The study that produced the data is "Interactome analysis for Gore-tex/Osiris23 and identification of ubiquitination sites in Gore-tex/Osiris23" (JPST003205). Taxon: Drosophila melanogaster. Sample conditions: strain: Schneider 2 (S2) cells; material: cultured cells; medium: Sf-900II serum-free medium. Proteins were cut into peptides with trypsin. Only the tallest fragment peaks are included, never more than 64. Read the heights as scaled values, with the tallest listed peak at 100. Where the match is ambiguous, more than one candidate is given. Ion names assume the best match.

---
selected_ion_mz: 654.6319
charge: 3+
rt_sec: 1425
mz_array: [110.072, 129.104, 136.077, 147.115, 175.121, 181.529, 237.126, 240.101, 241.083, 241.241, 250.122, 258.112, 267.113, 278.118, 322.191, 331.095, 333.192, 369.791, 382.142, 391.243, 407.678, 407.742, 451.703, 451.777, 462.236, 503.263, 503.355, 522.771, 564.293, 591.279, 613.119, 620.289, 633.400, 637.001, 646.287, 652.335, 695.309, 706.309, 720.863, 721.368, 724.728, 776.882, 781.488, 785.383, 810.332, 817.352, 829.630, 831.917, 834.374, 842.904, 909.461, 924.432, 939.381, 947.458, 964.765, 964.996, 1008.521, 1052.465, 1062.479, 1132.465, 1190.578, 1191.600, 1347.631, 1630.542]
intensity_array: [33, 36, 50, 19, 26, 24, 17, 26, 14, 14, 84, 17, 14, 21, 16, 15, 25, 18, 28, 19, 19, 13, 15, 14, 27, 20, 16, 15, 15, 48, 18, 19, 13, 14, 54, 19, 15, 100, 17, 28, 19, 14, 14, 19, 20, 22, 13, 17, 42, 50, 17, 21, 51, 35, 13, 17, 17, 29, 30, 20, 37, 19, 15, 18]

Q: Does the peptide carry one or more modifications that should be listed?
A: No modifications to list.

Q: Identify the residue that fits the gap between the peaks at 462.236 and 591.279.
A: A difference of 129.043 is observed; it matches glutamate (E), residue mass 129.043.

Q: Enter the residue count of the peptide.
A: It contains 16 residues.

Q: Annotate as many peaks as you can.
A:
175.121 → y1 +R
333.192 → y3 +SA
462.236 → y4 +E
591.279 → y5 +E
706.309 → y6 +D
834.374 → y7 +Q
947.458 → y8 +L
1062.479 → y9 +D
1190.578 → y10 +K
652.335 → y11^2 +L
720.863 → y12^2 +H
785.383 → y13^2 +E
842.904 → y14^2 +D
924.432 → y15^2 +Y
278.118 → b2 +NY
817.352 → y7-17
776.882 → y13-17^2
620.289 → b10-17^2
250.122 → a2
267.113 → EH internal
382.142 → DEH internal
110.072 → imm(H)
136.077 → imm(Y)
721.368 → y12^2 13C

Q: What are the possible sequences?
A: NYDEHLKDLQDEESAR
How sure: 0.99
Not ruled out: n/a